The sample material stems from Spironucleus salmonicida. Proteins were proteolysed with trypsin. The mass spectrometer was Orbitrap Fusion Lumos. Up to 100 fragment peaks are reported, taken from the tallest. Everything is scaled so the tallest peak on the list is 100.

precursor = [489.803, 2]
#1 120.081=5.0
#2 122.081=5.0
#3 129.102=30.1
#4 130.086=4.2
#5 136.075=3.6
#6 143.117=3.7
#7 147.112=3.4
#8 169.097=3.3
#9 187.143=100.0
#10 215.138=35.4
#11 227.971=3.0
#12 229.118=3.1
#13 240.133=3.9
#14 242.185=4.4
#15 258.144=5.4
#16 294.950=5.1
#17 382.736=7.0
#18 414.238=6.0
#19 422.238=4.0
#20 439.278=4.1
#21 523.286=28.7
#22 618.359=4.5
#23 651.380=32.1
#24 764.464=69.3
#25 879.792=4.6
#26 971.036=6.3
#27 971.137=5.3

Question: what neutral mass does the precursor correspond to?
With 1.00728 as the proton mass, (m/z − 1.00728) × 2 = 977.591 Da.

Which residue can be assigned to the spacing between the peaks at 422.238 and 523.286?
Measured gap 101.048 versus residue mass 101.048: a match to threonine (T).

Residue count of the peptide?
It has 8 residues.

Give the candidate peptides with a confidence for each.
TIIKTFQK
Confidence: firm

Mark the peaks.
147.112 -> y1 | 422.238 -> y3 | 523.286 -> y4 | 651.380 -> y5 | 764.464 -> y6 | 382.736 -> y6^2+ | 439.278 -> y7^2+ | 215.138 -> b2 | 129.102 -> y1-H2O | 130.086 -> y1-NH3 | 258.144 -> y2-NH3 | 187.143 -> a2 | 242.185 -> int IK | 120.081 -> immonium F

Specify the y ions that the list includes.
y1, y3, y4, y5, y6 and y7.

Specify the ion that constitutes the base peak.
That peak, m/z 187.143, is a2: the first 2 residues (TI), charge 1+, minus CO.

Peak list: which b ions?
b2.

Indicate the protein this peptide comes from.
Pyruvate-flavodoxin oxidoreductase 3 (SS50377_15961, K7REL0), residues 586 to 593.